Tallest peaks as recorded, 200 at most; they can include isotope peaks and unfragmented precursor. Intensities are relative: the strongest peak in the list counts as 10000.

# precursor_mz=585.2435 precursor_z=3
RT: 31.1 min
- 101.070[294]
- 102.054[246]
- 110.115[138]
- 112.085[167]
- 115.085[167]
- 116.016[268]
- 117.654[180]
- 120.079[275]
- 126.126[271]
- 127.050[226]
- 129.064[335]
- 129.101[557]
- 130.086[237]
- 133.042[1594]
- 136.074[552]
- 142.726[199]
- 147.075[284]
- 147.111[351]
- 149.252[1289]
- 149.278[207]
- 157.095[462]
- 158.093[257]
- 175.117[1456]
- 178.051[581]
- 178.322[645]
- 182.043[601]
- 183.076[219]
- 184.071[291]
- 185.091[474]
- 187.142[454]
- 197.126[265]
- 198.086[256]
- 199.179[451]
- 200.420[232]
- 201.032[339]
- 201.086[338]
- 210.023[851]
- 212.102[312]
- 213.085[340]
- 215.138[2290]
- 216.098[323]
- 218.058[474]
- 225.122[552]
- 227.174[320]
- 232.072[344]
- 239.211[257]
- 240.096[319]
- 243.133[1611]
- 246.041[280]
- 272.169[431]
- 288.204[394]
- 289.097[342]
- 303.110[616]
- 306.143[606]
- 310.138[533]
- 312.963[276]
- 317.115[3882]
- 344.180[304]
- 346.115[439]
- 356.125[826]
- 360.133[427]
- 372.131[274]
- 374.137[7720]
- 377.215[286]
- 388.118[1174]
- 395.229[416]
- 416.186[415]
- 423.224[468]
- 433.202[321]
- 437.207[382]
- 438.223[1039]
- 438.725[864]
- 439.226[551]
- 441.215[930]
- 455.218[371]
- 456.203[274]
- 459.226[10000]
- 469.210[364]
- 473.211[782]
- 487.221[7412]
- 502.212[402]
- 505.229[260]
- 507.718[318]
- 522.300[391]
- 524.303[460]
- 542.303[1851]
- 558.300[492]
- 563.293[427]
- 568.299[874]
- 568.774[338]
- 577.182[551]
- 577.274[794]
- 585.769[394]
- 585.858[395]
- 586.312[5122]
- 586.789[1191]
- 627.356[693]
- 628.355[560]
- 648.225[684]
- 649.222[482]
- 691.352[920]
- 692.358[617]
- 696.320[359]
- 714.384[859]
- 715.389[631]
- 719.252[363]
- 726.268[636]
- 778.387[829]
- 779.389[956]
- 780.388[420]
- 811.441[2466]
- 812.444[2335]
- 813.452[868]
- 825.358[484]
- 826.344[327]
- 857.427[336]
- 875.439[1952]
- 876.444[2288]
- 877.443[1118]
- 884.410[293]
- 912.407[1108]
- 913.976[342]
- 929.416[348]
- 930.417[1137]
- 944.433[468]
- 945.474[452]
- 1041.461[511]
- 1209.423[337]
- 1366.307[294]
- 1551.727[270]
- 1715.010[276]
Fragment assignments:
y1: 175.117
y2: 288.204
y4: 563.293
y6: 691.352
y7: 778.387
y8: 875.439
y8^2: 438.223
b2: 218.058
b4: 346.115
b6: 577.182
b7: 648.225
b8: 719.252
y1-17: 158.093
y6-64: 627.356
y7-64: 714.384
y8-64: 811.441
y8-18: 857.427
imm. Q: 101.070
imm. R-17: 112.085
imm. C(cam): 133.042
y8^2 M+1: 438.725
y8^2 M+2: 439.226
y6-64 M+1: 628.355
y6 M+1: 692.358
y7-64 M+1: 715.389
y8-64 M+1: 812.444
y8-64 M+2: 813.452
Candidates, best first:
- GC(+57.02)GAC(+57.02)AAAC(+57.02)PSGAM(+15.99)QLR, high
Mods: carbamidomethylation on C2, carbamidomethylation on C5, carbamidomethylation on C9 and oxidation on M14
Formula: C66H112N24O24S4
Theoretical neutral mass: 1752.7164 Da
Intensity explained: 21%
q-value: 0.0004
From protein: H(2)/formate:CoB-CoM heterodisulfide,ferredoxin reductase subunit A (hdrA, Q6LWL2)
Location: 619-635
Taxon: Methanococcus maripaludis
Observed mass: 1752.709 Da

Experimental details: Origin (species): Methanococcus maripaludis. The study identifies proteins that interact with the nickel metallochaperones HypA and HypB in the methanogen Methanococcus maripaludis. Strep-tagged HypA or HypB was overexpressed in M. maripaludis and affinity purified, and co-purifying proteins were identified by LC-MS/MS. Experimental condition: material: Strep-Tactin affinity-purified protein complexes. Digestion was done with trypsin. The mass spectrometer was Orbitrap Fusion Lumos.